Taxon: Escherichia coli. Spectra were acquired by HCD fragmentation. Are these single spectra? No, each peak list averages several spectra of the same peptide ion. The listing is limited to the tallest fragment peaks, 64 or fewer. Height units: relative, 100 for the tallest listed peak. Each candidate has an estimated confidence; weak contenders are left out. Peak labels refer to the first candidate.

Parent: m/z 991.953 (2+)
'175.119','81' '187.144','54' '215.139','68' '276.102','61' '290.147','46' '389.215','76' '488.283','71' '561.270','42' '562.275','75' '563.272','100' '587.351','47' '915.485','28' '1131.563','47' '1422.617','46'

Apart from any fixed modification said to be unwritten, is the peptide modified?
Yes, specifically oxidation on M3 and carbamidomethylation on C6.

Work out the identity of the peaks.
y1 +R at 175.119, y2 +D at 290.147, y3 +V at 389.215, y4 +V at 488.283, y5 +V at 587.351, y8 +NDV at 915.485, y10 +TD at 1131.563, b2 +TI at 215.139, b5 +M[+15.9949]QA at 561.270, a2 at 187.144, M[+15.9949]Q internal at 276.102

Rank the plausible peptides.
TIM[+15.9949]QAC[+57.0215]MTDNDVVVVDR
Confidence: fairly high, 95%
Alternatives: TIMQAC[+57.0215]M[+15.9949]TDNDVVVVDR - very low, 5%
Localization is not certain.

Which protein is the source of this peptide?
Biodegradative arginine decarboxylase (adiA, P28629), residues 236 to 252.